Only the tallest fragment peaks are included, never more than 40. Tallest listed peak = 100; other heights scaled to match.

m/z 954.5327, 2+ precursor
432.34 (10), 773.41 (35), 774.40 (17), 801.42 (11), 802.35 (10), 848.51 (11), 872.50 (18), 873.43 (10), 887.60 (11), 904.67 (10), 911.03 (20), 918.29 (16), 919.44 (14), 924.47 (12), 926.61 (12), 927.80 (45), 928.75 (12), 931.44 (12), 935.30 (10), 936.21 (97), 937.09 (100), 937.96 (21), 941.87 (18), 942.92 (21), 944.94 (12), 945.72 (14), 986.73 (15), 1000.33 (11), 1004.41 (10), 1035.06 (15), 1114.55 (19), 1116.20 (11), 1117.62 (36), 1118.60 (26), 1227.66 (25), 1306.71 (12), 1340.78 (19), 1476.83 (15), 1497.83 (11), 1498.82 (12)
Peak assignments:
432.34 y4+
801.42 y8+
872.50 y9+
1114.55 y11+
1227.66 y12+
1340.78 y13+
1306.71 b13+
1476.83 b15+
945.72 prec-H2O++
873.43 y9+ iso1
Assignment: TPLAGQLLNQAAQAVADVK
Conf.: 0.90
Runners-up: nothing close
Mods: none; Formula: C83H142N24O27; Share of listed intensity explained: 19%; Protein's organism: Chlamydomonas reinhardtii; Neutral mass: 1907.051 Da; Order taken from the database: T1-Q6, N9-Q10, A12-Q13, A14-V15, A16-K19

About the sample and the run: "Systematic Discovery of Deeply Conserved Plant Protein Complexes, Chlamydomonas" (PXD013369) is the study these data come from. Origin (species): Chlamydomonas reinhardtii. Sample conditions: run type: fraction series; strain: UTEX 2337 (cell wall-less); material: whole cells; extract: nuclear extract (CelLytic PN kit); method: size exclusion fractionation (BioSep-SEC-s4000), Orbitrap Fusion; fraction: 14. The enzyme used for digestion was trypsin. Fragment masses are of low resolution, good to about 0.5 m/z.